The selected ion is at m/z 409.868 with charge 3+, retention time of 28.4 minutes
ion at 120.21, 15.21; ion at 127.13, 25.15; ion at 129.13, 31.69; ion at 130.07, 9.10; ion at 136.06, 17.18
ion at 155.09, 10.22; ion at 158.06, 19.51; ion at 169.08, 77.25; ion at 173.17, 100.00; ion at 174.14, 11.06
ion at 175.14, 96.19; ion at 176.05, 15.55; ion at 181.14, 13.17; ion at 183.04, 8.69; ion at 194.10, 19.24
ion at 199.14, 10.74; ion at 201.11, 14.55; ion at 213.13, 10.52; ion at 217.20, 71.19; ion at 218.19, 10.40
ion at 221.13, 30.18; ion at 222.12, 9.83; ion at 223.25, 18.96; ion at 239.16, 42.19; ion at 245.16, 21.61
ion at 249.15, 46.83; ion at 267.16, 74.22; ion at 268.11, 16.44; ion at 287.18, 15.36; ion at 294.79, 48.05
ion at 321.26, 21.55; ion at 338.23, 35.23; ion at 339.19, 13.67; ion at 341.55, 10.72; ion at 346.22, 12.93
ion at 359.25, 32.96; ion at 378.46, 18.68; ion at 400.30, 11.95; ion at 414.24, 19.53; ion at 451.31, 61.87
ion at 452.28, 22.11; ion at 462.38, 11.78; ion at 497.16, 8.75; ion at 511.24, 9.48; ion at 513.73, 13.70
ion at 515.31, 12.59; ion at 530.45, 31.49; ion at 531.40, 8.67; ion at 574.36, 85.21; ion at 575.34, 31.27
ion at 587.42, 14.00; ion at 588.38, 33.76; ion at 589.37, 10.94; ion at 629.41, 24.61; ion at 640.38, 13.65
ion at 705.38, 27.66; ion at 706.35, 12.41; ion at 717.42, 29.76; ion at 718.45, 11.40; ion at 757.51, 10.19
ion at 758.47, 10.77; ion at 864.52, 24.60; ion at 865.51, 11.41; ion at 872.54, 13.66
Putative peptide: HEPFEHIYR
Reliability: 0.99
Monoisotopic mass: 1226.5833 Da | Explained intensity: 40% | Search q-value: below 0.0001 | Organism: Mycolicibacterium smegmatis | Residues whose order the peaks leave open: H1-E2
Fragment assignments:
immonium F: 120.21
immonium Y: 136.06
y1: 175.14
a2: 239.16
b2-H2O: 249.15
b2: 267.16
y4++: 294.79
y2: 338.23
b3-H2O: 346.22
y5++: 359.25
y3: 451.31
y3 M+1: 452.28
b4: 511.24
y4: 588.38
y4 M+1: 589.37
b5: 640.38
y5: 717.42
y5 M+1: 718.45
y6: 864.52
y6 M+1: 865.51

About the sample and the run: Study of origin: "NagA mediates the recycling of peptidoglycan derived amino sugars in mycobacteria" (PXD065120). Sample: Mycolicibacterium smegmatis. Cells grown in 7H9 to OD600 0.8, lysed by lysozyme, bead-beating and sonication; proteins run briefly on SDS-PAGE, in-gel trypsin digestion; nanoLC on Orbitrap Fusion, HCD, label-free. Conditions of this sample: material: whole cells; medium: Middlebrook 7H9; time: mid-exponential phase (OD600 0.8); genotype: wild type. The sample was digested using trypsin. What were the spectra measured on? Orbitrap Fusion. Fragments were measured at unit resolution, so match them within 0.5 m/z.